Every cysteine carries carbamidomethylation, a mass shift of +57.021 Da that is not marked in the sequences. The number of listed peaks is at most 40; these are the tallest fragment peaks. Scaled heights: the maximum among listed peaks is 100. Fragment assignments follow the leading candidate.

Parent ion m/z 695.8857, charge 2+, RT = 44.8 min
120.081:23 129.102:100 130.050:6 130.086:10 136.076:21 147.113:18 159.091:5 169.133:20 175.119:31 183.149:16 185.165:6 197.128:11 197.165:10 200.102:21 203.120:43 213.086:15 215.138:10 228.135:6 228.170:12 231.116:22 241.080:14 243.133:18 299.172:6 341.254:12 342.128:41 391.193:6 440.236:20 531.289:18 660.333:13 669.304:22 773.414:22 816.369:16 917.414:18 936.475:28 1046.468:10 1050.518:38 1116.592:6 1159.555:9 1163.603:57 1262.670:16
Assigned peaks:
175.119: y1
531.289: y5
660.333: y6
773.414: y7
936.475: y8
1050.518: y9
1163.603: y10
1262.670: y11
228.170: b2
341.254: b3
391.193: internal-INY
136.076: immonium Y
Rank 1: KVINYLEGEAVR
Posterior probability: 0.99
Runners-up: none close
Molecular formula: C62H103N17O19
Mass error: -3.4 ppm
Intensity explained: 34%
Cleavages seen: 8 of 11
Protein: PMS1 homolog 1, mismatch repair system component (Pms1, Q8K119)
Organism: Mus musculus
Measured neutral mass: 1389.757 Da
Order not fixed by the main ion series: G8-V11

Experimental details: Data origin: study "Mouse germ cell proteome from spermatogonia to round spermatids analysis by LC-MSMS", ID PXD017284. The biological material was derived from Mus musculus. Recorded for this sample: material: male germ cells; fraction: fraction 2. Proteins were subjected to digestion with trypsin. Instrument: Q Exactive HF; fragmentation: HCD.